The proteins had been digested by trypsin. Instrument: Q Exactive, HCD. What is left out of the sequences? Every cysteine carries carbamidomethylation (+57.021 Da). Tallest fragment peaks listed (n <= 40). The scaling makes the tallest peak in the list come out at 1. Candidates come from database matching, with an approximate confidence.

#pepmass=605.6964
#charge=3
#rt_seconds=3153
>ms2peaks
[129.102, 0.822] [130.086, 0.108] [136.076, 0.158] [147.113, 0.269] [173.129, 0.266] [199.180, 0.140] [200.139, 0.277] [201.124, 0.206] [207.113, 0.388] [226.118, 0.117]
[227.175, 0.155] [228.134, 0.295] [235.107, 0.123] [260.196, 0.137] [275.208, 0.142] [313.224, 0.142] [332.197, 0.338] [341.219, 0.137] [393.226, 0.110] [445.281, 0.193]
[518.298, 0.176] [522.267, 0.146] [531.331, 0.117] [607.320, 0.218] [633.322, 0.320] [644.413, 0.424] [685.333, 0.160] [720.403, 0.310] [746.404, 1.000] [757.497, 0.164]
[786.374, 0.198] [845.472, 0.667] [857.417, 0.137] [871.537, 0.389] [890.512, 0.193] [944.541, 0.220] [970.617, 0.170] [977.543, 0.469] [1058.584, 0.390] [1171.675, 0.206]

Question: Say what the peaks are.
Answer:
ion	m/z
y1 +K	147.113
y2 +K	275.208
y4 +EN	518.298
y5 +D	633.322
y6 +L	746.404
y7 +V	845.472
y8 +V	944.541
y9 +N	1058.584
y10 +I	1171.675
b2 +AK	200.139
b3 +L	313.224
b5 +AF	531.331
b6 +I	644.413
b7 +I	757.497
b8 +N	871.537
b9 +V	970.617
y1-H2O	129.102
y1-NH3	130.086
internal-II-CO	199.180
internal-II	227.175
internal-IN	228.134
internal-LAF	332.197
internal-IIN	341.219
internal-LAFI	445.281

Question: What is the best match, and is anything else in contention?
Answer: AKLAFIINVVLDENKK
Certainty: almost certain